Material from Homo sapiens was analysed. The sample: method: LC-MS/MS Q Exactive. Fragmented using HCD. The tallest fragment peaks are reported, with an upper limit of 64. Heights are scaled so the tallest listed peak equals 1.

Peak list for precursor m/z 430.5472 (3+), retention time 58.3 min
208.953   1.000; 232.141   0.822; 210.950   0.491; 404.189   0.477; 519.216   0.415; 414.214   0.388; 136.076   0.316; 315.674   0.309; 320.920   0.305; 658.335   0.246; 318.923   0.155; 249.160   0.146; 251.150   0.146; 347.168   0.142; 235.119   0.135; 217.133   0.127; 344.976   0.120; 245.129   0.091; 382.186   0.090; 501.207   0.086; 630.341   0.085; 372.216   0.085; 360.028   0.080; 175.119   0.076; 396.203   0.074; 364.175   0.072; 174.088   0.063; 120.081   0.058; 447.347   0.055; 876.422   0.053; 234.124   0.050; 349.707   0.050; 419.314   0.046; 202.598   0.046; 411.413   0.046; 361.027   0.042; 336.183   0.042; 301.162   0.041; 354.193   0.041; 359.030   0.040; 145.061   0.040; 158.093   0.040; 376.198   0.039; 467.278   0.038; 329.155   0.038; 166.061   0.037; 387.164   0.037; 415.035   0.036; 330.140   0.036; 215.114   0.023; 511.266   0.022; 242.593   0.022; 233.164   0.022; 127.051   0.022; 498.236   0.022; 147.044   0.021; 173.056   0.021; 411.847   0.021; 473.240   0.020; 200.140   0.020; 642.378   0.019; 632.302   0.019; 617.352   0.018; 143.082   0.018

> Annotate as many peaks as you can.
y1 +R = 175.119 | y2 +G = 232.141 | y3 +N[+0.9840] = 347.168 | y3++ = 174.088 | y4 +G = 404.189 | y4++ = 202.598 | y5 +D = 519.216 | y6 +I = 632.302 | y8 +PF = 876.422 | b3 +YIH = 414.214 | b4 +P = 511.266 | b5 +F = 658.335 | y1-NH3 = 158.093 | y2-NH3 = 215.114 | y3-H2O = 329.155 | y3-NH3 = 330.140 | y4-NH3 = 387.164 | y5-H2O = 501.207 | y9-H2O++ = 498.236 | b3-H2O = 396.203 | a2 = 249.160 | a5 = 630.341 | internal-DG-CO = 145.061 | internal-DG = 173.056 | internal-PF-CO = 217.133 | internal-HP = 235.119 | internal-PF = 245.129 | internal-IH = 251.150 | internal-HPF = 382.186 | internal-PFID = 473.240 | immonium F = 120.081 | immonium Y = 136.076

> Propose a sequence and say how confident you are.
YIHPFIDGN[+0.9840]GR (prob. 0.99)